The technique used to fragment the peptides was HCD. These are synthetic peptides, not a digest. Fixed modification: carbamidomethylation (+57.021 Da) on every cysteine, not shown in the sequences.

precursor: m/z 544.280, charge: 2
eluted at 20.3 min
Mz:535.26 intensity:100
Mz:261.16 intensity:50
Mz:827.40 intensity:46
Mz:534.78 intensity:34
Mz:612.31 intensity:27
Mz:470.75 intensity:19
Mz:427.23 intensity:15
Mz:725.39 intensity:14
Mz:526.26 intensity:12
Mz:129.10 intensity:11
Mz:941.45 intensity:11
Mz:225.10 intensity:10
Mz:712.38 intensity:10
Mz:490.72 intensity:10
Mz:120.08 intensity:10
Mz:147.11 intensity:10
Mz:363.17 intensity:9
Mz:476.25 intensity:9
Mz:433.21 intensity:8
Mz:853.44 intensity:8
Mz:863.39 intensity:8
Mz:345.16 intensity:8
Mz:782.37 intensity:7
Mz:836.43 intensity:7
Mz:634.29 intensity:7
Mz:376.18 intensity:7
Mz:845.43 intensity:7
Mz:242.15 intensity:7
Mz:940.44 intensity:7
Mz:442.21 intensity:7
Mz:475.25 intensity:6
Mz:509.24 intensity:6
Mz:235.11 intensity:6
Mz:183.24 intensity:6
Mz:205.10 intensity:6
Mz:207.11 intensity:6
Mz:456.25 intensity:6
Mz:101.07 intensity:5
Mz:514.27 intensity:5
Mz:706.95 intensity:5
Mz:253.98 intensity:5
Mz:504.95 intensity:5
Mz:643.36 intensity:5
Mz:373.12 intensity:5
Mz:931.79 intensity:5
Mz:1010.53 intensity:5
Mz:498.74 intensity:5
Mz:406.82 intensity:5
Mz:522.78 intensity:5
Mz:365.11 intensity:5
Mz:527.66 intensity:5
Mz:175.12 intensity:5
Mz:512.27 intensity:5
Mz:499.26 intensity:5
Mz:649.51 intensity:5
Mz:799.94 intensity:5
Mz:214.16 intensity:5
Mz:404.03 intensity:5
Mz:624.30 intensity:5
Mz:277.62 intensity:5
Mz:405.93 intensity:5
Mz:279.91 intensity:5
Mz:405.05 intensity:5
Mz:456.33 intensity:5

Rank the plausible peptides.
* FSQIHVDNK, probability 99%

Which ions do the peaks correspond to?
* 147.11 = y1 +K
* 261.16 = y2 +N
* 376.18 = y3 +D
* 475.25 = y4 +V
* 612.31 = y5 +H
* 725.39 = y6 +I
* 853.44 = y7 +Q
* 427.23 = y7++
* 470.75 = y8++ +S
* 235.11 = b2 +FS
* 363.17 = b3 +Q
* 476.25 = b4 +I
* 712.38 = b6 +HV
* 827.40 = b7 +D
* 941.45 = b8 +N
* 129.10 = y1-H2O
* 836.43 = y7-NH3
* 345.16 = b3-H2O
* 207.11 = a2
* 214.16 = QI-CO internal
* 242.15 = QI internal
* 101.07 = Imm-Q
* 120.08 = Imm-F

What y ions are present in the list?
y1, y2, y3, y4, y5, y6, y7 and y8.

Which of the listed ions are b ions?
b2, b3, b4, b6, b7 and b8.

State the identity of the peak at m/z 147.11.
The annotation at m/z 147.11 is y1, which stands for the last residue (K), charge 1+.